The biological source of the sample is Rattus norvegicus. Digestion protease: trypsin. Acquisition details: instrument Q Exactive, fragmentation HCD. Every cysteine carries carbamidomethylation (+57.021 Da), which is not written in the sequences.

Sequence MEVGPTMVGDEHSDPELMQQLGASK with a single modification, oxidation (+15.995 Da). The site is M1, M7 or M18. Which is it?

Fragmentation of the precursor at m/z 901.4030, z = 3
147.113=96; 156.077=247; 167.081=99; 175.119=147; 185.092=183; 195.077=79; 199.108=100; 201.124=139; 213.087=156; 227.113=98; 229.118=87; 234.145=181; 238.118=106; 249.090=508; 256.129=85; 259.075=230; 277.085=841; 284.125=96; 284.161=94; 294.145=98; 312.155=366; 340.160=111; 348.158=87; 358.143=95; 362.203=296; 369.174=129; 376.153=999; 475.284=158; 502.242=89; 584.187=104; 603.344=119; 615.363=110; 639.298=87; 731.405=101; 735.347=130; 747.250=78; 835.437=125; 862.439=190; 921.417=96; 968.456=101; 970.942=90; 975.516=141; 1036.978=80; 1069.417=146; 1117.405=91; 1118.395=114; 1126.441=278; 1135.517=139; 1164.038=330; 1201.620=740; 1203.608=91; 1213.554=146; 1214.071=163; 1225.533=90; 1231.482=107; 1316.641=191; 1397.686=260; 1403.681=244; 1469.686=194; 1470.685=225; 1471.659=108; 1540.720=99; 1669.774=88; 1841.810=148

The position is M1, as in M(ox)EVGPTMVGDEHSDPELMQQLGASK. There is a fit between b2+ at 277.085, b3+ at 376.153 and y22++ at 1164.038 and M1, and none between b2+ at 277.085, b3+ at 376.153 and y22++ at 1164.038 and M7. b2+ at 277.085, b3+ at 376.153 and y11+ at 1201.620 can be matched with the modification on M1, but not with it on M18.

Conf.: 90%
Marked peaks:
147.113,y1+
234.145,y2+
362.203,y4+
475.284,y5+
603.344,y6+
731.405,y7+
862.439,y8+
975.516,y9+
1201.620,y11+
1316.641,y12+
1403.681,y13+
1540.720,y14+
1669.774,y15+
1841.810,y17+
921.417,y17++
970.942,y18++
1135.517,y21++
1164.038,y22++
1213.554,y23++
277.085,b2+
376.153,b3+
213.087,b2-CH4SO+
259.075,b2-H2O+
312.155,b3-CH4SO+
358.143,b3-H2O+
369.174,b4-CH4SO+
249.090,a2+
348.158,a3+
199.108,internal PT
201.124,internal EV-CO
229.118,internal EV
238.118,internal GPT-H2O
256.129,internal GPT